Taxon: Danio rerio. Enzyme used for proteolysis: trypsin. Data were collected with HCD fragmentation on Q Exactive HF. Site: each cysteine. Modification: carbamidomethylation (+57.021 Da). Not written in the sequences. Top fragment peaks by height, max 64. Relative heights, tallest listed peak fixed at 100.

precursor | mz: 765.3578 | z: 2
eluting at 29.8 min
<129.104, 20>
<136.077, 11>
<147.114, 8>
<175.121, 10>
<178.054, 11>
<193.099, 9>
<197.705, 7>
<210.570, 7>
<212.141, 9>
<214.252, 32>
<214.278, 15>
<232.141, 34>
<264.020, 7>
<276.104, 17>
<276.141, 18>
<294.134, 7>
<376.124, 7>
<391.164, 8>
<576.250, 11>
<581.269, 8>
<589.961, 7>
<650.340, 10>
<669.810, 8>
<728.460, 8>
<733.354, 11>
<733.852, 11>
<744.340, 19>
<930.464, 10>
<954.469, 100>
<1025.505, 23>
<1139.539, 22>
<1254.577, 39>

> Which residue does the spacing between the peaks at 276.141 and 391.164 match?
Between the peaks lies a gap of 115.023, matching aspartate (D), for which the residue mass is 115.027.

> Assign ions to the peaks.
175.121 is y_1 +R, 232.141 is y_2 +G, 581.269 is y_5 +SFD, 744.340 is y_6 +Y, 954.469 is y_8 +PI, 1025.505 is y_9 +A, 1139.539 is y_10 +N, 1254.577 is y_11 +D, 276.141 is b_2 +M[+15.9949]K, 391.164 is b_3 +D, 576.250 is b_5 +NA, 212.141 is b_2-CH4SO, 733.354 is prec-CH4SO++, 136.077 is immonium Y, 733.852 is prec-CH4SO++ iso1

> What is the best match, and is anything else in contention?
M[+15.9949]KDNAPIYSFDGR
Confidence in the match: very high

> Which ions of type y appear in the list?
y1, y2, y5, y6, y8, y9, y10 and y11.